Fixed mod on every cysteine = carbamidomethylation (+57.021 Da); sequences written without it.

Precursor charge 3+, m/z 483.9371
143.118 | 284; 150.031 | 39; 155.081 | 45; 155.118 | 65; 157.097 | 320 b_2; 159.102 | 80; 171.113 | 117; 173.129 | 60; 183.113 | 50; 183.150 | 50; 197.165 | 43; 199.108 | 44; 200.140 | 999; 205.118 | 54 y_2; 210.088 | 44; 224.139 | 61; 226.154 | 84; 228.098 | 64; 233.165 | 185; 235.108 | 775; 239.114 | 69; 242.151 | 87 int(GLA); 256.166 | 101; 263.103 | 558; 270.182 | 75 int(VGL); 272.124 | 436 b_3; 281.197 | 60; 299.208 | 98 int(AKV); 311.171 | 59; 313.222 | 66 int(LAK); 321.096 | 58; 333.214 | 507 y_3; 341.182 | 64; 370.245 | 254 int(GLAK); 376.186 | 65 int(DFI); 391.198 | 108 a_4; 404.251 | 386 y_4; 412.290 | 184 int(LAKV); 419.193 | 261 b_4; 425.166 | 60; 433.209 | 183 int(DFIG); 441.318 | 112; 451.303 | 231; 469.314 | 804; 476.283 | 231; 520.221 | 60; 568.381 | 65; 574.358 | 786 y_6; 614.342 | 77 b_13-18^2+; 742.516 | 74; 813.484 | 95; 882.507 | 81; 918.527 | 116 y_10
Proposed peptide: GVDFIGSTVGLAKVS
Assignment confidence: 0.99
Competing matches: none found
Modified residues: none
Formula: C65H108N16O21
Explained intensity: 41%
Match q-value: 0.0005
Protein's organism: Mus musculus

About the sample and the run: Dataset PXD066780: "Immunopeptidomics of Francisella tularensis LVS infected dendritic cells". Take into account that no protease digestion was applied to these peptides. What were the spectra measured on? Q Exactive.